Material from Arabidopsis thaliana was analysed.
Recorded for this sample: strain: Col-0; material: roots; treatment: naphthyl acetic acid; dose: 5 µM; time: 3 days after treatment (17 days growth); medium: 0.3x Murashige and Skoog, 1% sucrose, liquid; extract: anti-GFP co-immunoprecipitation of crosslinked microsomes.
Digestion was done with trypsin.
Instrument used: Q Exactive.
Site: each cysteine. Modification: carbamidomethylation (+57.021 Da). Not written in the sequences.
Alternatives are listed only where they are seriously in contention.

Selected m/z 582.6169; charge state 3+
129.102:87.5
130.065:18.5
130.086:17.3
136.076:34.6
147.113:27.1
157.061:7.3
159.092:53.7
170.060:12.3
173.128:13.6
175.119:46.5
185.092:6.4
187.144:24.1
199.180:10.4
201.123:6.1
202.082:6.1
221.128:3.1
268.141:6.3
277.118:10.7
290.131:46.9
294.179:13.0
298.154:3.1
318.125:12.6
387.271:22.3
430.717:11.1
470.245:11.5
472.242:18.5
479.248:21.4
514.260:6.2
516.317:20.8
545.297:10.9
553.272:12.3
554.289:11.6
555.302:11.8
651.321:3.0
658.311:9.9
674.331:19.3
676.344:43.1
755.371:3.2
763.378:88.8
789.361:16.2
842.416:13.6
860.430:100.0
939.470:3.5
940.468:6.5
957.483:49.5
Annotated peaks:
175.119: y1 +R
387.271: y3 +VI
516.317: y4 +E
676.344: y5 +C
763.378: y6 +S
860.430: y7 +P
430.717: y7²⁺
957.483: y8 +P
479.248: y8²⁺
318.125: b2 +MW
545.297: b4 +KV
674.331: b5 +E
789.361: b6 +D
842.416: y7-H2O
939.470: y8-H2O
940.468: y8-NH3
470.245: y8-H2O²⁺
290.131: a2
185.092: int(PS)
472.242: int(KVED)
159.092: Imm-W
Candidate: MWKVEDPPSCEVIR, confident
PTMs: only the fixed ones; Formula: C76H120N20O23S2; Precursor mass error: +0.7 ppm; Intensity explained: 63%; Backbone bonds with an ion: 10 of 13; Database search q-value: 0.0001; Neutral mass: 1744.829 Da